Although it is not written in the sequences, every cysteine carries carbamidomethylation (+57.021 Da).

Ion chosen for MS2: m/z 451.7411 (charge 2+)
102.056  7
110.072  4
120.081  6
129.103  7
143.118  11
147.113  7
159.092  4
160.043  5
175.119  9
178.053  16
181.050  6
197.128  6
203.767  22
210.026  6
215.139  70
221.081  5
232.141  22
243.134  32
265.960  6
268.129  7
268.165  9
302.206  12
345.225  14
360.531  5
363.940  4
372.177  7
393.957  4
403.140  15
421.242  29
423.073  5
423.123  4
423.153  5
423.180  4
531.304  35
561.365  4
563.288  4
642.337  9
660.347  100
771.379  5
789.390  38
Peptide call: LEEWLGR
Reliability: 98%
Modifications: none; Calculated monoisotopic mass: 901.4658 Da; Precursor error: +2.1 ppm; Explained intensity: 62%; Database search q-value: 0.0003; Neutral mass: 901.468 Da
Labelled peaks:
  660.35 y(5)
  215.14 a(2)
  789.39 y(6)
  531.30 y(4)
  243.13 b(2)
  232.14 y(2)
  345.23 y(3)
  642.34 y(5)-H2O
  175.12 y(1)
  372.18 b(3)
  102.06 immonium E
  771.38 y(6)-H2O
  159.09 immonium W

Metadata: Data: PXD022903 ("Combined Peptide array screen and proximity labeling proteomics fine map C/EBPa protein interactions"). The sample originates from Homo sapiens. Enzyme: trypsin. Peptide fragmentation: HCD.